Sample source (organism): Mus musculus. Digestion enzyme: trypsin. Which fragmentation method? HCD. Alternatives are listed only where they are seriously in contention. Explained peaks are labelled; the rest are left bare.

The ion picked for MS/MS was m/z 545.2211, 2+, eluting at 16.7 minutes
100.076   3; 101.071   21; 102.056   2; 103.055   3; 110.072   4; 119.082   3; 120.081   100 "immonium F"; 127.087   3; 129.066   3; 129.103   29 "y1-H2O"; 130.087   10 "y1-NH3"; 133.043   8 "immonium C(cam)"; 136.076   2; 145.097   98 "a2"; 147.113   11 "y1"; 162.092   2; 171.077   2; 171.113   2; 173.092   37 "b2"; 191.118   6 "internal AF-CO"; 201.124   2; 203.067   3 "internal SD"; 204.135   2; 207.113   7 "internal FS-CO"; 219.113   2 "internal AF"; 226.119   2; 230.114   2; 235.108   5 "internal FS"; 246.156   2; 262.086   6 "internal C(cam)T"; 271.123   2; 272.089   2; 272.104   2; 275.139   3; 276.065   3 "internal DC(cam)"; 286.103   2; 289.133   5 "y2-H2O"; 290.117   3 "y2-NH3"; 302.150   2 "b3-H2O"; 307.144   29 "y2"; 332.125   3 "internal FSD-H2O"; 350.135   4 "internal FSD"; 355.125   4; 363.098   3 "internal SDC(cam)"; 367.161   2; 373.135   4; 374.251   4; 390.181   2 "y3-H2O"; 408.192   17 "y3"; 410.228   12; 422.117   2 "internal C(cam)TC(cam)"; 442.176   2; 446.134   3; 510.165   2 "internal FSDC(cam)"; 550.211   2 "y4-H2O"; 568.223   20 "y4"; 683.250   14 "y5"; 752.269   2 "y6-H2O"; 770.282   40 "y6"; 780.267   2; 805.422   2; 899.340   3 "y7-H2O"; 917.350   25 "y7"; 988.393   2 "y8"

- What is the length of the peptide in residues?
  Its length is 9 residues.

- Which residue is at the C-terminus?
  Lysine, i.e. K.

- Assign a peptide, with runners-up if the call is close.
  TAFSDC(cam)TC(cam)K, very strong, 99%

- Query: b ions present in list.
  b2.

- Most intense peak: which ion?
  m/z 120.081 is identified as immonium F, representing the immonium ion of phenylalanine.

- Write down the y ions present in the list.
  y1, y2, y3, y4, y5, y6, y7 and y8.

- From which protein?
  ADP-ribosylation factor-related protein 1 (Arfrp1, Q8BXL7), residues 149 to 157.